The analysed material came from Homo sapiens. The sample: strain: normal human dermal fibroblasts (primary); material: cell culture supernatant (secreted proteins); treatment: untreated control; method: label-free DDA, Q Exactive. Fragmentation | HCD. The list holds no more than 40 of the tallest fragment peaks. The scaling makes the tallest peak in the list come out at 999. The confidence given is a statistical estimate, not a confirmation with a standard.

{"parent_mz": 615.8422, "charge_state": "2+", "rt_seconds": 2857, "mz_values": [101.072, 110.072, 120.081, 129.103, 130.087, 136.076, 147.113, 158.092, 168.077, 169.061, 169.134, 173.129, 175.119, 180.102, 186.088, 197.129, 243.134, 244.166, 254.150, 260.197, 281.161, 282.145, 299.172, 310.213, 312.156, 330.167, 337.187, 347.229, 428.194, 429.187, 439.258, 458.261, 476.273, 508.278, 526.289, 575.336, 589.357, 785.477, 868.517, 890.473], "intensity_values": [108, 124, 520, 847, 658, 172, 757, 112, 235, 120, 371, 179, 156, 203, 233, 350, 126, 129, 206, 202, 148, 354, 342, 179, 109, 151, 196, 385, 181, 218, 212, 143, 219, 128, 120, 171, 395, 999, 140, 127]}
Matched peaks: 147.113 y1+ +K | 260.197 y2+ +L | 347.229 y3+ +S | 476.273 y4+ +Q[Deamidated] | 589.357 y5+ +L | 129.103 y1-H2O+ | 130.087 y1-NH3+ | 458.261 y4-H2O+ | 312.156 internal LQ[Deamidated]S-H2O | 330.167 internal LQ[Deamidated]S
Proposed peptides:
1. LNNSNVLQ[Deamidated]SLK [0.90]
PTMs: deamidation on Q8 | Mass error: +6.7 ppm | Cleavages seen: 5 of 10 | Measured neutral mass: 1229.670 Da